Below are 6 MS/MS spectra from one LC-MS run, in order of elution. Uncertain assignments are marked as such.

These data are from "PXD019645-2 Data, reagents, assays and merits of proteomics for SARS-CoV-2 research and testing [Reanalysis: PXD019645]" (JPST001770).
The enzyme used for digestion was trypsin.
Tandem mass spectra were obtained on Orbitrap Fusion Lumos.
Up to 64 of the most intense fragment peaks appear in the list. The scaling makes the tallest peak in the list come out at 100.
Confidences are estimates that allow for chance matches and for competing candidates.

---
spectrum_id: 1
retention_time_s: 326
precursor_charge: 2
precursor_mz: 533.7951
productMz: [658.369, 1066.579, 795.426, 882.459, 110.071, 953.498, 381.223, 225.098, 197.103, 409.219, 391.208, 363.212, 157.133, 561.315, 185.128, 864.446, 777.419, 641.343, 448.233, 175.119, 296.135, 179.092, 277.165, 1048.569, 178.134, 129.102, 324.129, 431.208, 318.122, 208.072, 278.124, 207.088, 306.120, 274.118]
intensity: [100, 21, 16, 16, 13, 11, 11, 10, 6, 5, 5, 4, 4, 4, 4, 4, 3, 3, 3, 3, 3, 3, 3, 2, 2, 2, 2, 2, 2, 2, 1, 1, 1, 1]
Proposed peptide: IASHPILC(+57.02)R
Confidence: high
Order not fixed by the main ion series: L7-C8
Interpreted peaks:
imm(H) 110.071
a2 157.133
y1 175.119
b2 185.128
internal-SH-CO 197.103
internal-SH-H2O 207.088
internal-SH 225.098
internal-ASH-H2O 278.124
internal-ASH 296.135
y2-NH3 318.122
a4 381.223
b4-H2O 391.208
b4 409.219
y3-NH3 431.208
y3 448.233
y4 561.315
y5-NH3 641.343
y5 658.369
y6 795.426
y7-H2O 864.446
y7 882.459
y8 953.498
prec 1066.579

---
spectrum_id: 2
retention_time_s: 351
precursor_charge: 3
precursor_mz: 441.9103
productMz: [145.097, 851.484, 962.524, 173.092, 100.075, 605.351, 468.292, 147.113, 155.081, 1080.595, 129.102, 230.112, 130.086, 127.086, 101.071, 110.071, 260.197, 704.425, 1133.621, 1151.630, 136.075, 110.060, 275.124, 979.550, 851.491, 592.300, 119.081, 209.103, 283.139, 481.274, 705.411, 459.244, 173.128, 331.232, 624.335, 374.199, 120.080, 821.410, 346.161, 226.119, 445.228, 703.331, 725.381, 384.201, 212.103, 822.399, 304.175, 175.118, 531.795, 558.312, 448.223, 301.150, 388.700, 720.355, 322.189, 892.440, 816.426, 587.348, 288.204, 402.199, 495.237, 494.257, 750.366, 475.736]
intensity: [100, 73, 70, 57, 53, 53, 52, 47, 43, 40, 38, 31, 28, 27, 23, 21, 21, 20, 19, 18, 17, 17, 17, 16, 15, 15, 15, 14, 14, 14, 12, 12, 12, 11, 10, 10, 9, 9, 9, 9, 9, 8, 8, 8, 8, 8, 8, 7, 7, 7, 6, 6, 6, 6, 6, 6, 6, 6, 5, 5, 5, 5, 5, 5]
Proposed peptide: ATATQFVHHALK
Confidence: high
Order not fixed by the main ion series: A1-T2
Interpreted peaks:
imm(Q) 101.071
imm(H) 110.071
imm(F) 120.080
y1-H2O 129.102
y1-NH3 130.086
a2 145.097
y1 147.113
b2-H2O 155.081
b2 173.092
internal-HA 209.103
internal-TQ-H2O 212.103
b3-H2O 226.119
internal-TQ 230.112
y2 260.197
internal-HH 275.124
internal-ATQ-H2O 283.139
internal-ATQ 301.150
internal-HAL 322.189
y3 331.232
internal-HHA 346.161
internal-FVH 384.201
internal-TATQ 402.199
internal-VHHA 445.228
internal-HHAL 459.244
y4 468.292
y9-H2O++ 531.795
y5 605.351
y6 704.425
y7 851.491
y8-NH3 962.524
y8 979.550
y9 1080.595
y10-H2O 1133.621
y10 1151.630

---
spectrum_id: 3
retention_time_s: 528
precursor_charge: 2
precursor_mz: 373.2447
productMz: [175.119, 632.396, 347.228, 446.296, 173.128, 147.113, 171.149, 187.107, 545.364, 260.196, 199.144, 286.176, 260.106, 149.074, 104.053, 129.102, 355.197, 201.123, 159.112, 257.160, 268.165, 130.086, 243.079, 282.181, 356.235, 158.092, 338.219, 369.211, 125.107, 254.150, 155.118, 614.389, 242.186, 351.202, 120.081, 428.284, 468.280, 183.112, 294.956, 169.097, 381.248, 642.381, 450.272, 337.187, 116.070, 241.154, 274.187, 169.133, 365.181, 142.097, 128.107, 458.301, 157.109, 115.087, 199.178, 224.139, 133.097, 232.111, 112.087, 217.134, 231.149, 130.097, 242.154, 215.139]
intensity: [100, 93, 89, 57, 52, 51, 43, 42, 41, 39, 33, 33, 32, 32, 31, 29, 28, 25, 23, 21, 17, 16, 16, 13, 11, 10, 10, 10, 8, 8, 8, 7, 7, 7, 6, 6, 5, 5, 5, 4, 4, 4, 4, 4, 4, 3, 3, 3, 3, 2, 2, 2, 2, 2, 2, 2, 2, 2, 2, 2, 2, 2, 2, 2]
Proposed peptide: LSVVSLK
Confidence: low
Competing matches: LSVVSIK (low)
The I/L forms fit the peaks equally well.
Interpreted peaks (top candidate):
y1-H2O 129.102
y1-NH3 130.086
y1 147.113
internal-SV-CO 159.112
internal-SV-H2O 169.097
internal-VV-CO 171.149
a2 173.128
b2-H2O 183.112
internal-SV 187.107
internal-VV 199.144
b2 201.123
y4-NH3++ 215.139
y2-H2O 242.186
y2 260.196
internal-SVV-H2O 268.165
b3-H2O 282.181
internal-SVV 286.176
y3 347.228
b4-H2O 381.248
y4-H2O 428.284
y4 446.296
b5-H2O 468.280
y5 545.364
y6-H2O 614.389
y6 632.396

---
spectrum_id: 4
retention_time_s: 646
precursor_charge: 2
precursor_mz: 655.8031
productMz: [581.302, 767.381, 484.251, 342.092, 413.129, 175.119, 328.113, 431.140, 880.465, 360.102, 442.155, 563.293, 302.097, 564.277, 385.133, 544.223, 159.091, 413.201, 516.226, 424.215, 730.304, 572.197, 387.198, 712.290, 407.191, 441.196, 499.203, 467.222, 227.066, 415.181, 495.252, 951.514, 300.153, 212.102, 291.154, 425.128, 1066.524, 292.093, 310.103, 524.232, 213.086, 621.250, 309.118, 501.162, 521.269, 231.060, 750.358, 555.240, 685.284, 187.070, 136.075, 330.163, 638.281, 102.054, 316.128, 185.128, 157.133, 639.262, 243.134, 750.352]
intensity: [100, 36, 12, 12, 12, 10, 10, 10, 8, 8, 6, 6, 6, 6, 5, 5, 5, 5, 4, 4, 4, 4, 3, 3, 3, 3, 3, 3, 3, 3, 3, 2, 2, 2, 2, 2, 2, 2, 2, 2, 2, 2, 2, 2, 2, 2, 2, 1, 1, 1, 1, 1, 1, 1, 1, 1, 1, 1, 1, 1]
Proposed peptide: EDDALWPPPDR
Confidence: high
Order not fixed by the main ion series: E1-D2, P9-D10
Interpreted peaks:
a1 102.054
internal-AL-CO 157.133
imm(W) 159.091
y1 175.119
internal-AL 185.128
internal-DA 187.070
internal-PD 213.086
b2-H2O 227.066
internal-DD 231.060
y5++ 291.154
internal-DAL 300.153
internal-DDA 302.097
b3-H2O 342.092
b3 360.102
y3 387.198
internal-PPPD 407.191
b4-H2O 413.129
internal-DDAL 415.181
b4 431.140
y4-NH3 467.222
y4 484.251
a5 516.226
b5 544.223
y5-H2O 563.293
y5-NH3 564.277
y5 581.302
b6-H2O 712.290
b6 730.304
y6-NH3 750.358
y6 767.381
y7 880.465
y9 1066.524

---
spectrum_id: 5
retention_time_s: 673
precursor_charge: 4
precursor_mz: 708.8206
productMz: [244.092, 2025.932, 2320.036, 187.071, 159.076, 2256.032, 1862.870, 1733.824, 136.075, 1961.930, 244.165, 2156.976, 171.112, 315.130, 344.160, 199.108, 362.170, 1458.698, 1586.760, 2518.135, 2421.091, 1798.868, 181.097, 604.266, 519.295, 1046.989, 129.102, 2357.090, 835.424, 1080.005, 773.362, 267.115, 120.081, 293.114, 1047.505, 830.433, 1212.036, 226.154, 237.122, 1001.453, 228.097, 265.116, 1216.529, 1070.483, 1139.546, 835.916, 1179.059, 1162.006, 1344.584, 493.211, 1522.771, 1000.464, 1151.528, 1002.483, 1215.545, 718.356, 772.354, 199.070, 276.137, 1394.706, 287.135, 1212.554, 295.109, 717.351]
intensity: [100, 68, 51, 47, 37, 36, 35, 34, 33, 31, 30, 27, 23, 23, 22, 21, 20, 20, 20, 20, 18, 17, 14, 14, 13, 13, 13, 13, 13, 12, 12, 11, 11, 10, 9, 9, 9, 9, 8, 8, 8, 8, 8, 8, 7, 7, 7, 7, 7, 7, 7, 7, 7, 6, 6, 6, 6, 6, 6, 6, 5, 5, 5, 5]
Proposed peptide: DAGAPTYMYEFQYRPSFSSDM(+15.99)KPK
Confidence: high
Order not fixed by the main ion series: D1-A2, Y13-R14, P15-D20, M21-K22, P23-K24
Interpreted peaks:
imm(F) 120.081
y1-H2O 129.102
imm(Y) 136.075
a2 159.076
internal-PT-CO 171.112
internal-PT-H2O 181.097
b2 187.071
internal-PT 199.108
y2-H2O 226.154
internal-TY-CO 237.122
b3 244.092
y2 244.165
internal-TY 265.116
internal-YM-CO 267.115
internal-M(+15.99)K 276.137
a4 287.135
internal-YE 293.114
internal-YM 295.109
b4 315.130
internal-PTY-H2O 344.160
internal-PTY 362.170
internal-PTYM 493.211
y4 519.295
y17-NH3++ 1070.483
y10 1139.546
y12-CH4SO 1394.706
y12 1458.698
y13-CH4SO 1522.771
y13 1586.760
y14 1733.824
y15-CH4SO 1798.868
y15 1862.870
y16-CH4SO 1961.930
y16 2025.932
y17 2156.976
y18-CH4SO 2256.032
y18 2320.036
y19-CH4SO 2357.090
y19 2421.091
y20 2518.135

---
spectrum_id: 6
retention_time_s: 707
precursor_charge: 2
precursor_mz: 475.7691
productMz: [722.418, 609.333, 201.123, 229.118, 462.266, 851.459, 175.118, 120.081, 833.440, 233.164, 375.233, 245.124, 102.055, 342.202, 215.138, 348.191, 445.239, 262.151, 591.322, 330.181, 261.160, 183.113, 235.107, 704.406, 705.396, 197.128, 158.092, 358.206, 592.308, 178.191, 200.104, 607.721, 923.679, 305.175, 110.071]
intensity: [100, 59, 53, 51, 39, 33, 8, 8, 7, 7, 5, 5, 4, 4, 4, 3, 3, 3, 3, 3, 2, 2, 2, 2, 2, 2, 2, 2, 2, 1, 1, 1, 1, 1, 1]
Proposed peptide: VELFSLSR
Confidence: high
Order not fixed by the main ion series: none
Interpreted peaks:
imm(E) 102.055
imm(F) 120.081
y1-NH3 158.092
y1 175.118
a2 201.123
b2 229.118
internal-LF-CO 233.164
internal-FS 235.107
y2-NH3 245.124
internal-LF 261.160
y2 262.151
internal-LFS-H2O 330.181
b3 342.202
internal-LFS 348.191
y3-NH3 358.206
y3 375.233
y4-NH3 445.239
y4 462.266
y5-H2O 591.322
y5-NH3 592.308
y5 609.333
y6-H2O 704.406
y6-NH3 705.396
y6 722.418
y7 851.459